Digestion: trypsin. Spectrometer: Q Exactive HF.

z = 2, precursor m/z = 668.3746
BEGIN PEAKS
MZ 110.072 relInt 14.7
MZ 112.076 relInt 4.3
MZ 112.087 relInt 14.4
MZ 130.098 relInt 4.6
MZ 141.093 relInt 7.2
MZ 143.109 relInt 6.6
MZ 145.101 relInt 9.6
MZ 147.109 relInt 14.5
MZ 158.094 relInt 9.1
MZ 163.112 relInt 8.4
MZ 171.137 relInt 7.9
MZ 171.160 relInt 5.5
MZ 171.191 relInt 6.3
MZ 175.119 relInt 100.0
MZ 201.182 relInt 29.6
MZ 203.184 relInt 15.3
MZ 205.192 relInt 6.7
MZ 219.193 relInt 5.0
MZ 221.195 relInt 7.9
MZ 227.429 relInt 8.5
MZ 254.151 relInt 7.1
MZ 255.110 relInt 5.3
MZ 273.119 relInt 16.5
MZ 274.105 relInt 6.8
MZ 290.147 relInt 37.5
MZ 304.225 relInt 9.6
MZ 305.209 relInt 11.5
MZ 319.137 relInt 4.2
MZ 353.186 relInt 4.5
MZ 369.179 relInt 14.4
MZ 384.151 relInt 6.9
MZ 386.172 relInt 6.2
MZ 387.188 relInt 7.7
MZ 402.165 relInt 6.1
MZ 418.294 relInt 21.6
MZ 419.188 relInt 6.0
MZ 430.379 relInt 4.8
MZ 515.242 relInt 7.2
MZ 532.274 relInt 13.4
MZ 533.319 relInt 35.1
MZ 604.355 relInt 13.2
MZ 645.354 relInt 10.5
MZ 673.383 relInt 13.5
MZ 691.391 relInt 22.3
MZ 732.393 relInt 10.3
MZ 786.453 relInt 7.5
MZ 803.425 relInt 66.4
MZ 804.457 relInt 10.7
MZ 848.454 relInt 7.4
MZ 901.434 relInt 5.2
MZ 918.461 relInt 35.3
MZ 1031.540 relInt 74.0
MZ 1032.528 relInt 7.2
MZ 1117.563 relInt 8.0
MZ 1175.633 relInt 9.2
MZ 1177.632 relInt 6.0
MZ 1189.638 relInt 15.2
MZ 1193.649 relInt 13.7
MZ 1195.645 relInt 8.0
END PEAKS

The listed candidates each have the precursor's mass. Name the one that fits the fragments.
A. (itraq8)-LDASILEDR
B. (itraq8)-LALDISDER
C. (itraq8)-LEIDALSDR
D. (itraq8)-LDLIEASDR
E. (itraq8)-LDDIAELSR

The peptide is (itraq8)-LDASILEDR (A). Number of matched b and y ions: 12 for A, 4 for B, 4 for C, 6 for D and 5 for E.

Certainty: 99%
Peak identities: 112.087: R-NH3 immonium; 158.094: y1-NH3; 175.119: y1; 273.119: y2-NH3; 274.105: internal DAS; 290.147: y2; 387.188: internal DASI; 402.165: y3-NH3; 418.294: b1; 419.188: y3; 515.242: y4-NH3; 532.274: y4; 533.319: b2; 604.355: b3; 645.354: y5; 673.383: b4-H2O; 691.391: b4; 732.393: y6; 786.453: b5-H2O; 803.425: y7; 901.434: y8-NH3; 918.461: y8